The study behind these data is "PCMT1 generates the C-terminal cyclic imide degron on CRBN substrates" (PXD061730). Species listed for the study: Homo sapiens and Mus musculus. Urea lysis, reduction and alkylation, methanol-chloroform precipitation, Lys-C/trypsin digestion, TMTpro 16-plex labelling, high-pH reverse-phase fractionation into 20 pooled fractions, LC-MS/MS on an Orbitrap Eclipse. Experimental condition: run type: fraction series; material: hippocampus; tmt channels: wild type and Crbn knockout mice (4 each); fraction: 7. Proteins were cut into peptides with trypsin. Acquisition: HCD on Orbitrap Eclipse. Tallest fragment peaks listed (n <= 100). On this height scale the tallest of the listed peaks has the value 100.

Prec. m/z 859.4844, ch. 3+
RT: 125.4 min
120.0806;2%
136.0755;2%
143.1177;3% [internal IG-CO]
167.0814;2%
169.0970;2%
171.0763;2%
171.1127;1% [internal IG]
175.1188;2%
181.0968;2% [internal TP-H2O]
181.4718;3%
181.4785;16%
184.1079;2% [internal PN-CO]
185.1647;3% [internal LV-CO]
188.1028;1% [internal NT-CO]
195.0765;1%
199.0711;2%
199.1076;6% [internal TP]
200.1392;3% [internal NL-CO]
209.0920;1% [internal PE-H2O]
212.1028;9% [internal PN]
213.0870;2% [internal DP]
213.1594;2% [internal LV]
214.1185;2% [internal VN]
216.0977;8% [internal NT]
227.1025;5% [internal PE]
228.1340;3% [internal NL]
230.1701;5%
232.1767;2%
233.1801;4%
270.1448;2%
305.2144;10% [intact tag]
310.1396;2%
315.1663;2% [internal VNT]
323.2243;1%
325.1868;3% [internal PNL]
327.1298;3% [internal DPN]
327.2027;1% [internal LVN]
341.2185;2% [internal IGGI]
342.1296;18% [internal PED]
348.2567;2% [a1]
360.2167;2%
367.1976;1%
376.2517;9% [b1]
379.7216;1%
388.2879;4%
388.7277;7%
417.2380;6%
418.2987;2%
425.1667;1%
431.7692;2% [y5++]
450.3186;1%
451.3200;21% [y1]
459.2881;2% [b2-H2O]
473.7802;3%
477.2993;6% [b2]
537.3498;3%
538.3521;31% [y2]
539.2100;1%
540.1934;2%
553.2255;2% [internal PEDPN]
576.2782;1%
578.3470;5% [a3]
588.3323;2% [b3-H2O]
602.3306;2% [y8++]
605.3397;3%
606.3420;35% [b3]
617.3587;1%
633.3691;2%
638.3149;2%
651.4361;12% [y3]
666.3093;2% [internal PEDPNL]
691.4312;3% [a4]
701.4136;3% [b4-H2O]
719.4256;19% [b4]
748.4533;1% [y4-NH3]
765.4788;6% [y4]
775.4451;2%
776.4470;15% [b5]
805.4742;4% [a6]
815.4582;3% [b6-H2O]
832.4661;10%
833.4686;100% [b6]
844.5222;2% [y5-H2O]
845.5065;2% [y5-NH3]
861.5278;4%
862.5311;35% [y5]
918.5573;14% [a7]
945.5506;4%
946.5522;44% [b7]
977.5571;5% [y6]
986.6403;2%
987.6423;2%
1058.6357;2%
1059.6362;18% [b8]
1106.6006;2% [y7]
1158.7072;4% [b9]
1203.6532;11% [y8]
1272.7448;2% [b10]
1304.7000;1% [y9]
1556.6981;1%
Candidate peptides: {"[+304.2071]-ATEIGGILVNTPEDPNLSK[+304.2071]": "firm"}
Modifications: a TMTpro tag on the N-terminus and a TMTpro tag on K19 | Chemical formula: C101[13C]14H192N24[15N]4O37 | Theoretical neutral mass: 2575.4354 Da | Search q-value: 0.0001 | Species: Mus musculus | Order taken from the database: none